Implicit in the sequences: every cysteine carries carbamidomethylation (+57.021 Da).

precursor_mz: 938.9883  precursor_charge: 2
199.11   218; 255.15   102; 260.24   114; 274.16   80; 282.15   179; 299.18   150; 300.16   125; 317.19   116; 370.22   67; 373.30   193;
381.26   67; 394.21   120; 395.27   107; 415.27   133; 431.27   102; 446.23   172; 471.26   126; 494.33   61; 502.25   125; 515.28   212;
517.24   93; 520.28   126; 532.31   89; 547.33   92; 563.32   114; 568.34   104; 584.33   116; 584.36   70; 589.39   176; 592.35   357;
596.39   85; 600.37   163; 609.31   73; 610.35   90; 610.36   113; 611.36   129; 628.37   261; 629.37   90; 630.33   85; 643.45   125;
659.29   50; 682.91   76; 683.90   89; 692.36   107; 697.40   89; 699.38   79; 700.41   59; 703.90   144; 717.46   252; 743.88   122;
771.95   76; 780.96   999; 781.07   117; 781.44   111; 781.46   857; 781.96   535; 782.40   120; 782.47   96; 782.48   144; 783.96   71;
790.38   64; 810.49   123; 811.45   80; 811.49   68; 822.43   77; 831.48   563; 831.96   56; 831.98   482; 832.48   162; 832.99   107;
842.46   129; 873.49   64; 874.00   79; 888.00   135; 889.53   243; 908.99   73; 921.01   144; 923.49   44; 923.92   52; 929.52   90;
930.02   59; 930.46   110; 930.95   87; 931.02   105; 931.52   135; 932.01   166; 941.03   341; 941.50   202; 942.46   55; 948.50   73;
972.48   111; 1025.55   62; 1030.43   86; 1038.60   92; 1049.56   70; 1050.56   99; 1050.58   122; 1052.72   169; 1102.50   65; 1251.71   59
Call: NTTPTISLCATQSELLK
Posterior probability: 0.99
Elemental formula: C79H137N21O29S
Calculated mass: 1875.9612 Da
Precursor error: +0.5 ppm
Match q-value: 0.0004
Protein: Vacuolar protein sorting-associated protein 45 (VPS45, P38932)
Taxon: Saccharomyces cerevisiae
Order not shown by the fragments: N1-T2, P4-T5, S7-L8, A10-T11, L16-K17
Peak annotations: 199.11 = b2-NH3, 260.24 = y2, 299.18 = b3-H2O, 317.19 = b3, 373.30 = y3, 502.25 = y4, 515.28 = b5, 589.39 = y5, 600.37 = a6, 610.36 = b6-H2O, 611.36 = b6-NH3, 628.37 = b6, 629.37 = b6 isotope, 697.40 = b7-H2O, 699.38 = y6-H2O, 717.46 = y6, 771.95 = y14-H2O(2+), 780.96 = y14(2+), 810.49 = b8-H2O, 822.43 = y15-H2O(2+), 831.48 = y15(2+), 889.53 = y8, 930.02 = prec-H2O(2+), 1049.56 = y9

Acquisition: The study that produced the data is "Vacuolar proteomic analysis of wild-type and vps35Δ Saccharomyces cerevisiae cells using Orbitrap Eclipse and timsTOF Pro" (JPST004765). The sample was obtained from Saccharomyces cerevisiae. Conditions of this sample: strain: BY4741; material: isolated vacuoles; genotype: vps35 deletion; time: stationary phase. The digesting enzyme was trypsin. MS2 resolution: low (0.5 m/z tolerance).